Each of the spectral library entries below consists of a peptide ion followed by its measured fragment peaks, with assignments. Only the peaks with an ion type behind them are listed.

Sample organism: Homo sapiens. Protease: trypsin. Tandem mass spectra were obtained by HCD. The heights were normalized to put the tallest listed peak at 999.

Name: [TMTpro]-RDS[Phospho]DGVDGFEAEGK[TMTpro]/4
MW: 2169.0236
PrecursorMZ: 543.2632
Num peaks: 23
120.080 946 imm(F)
173.092 143 int(EA-CO)
201.087 133 int(EA)
226.163 135 y1 2+
254.674 88 y2 2+
305.213 115 tag ion
323.185 71 b3-H3PO4 2+
380.699 124 b4-H3PO4 2+
429.687 93 b4 2+
451.319 348 y1
458.198 77 b5 2+
507.731 147 b6 2+
508.340 999 y2
516.258 174 b7-H3PO4 2+
565.245 359 b7 2+
593.755 499 b8 2+
618.301 92 b9-H3PO4 2+
619.372 120 y3-H2O
637.383 267 y3
667.289 260 b9 2+
682.822 192 b10-H3PO4 2+
708.419 126 y4
731.810 360 b10 2+
Confidence: 0.99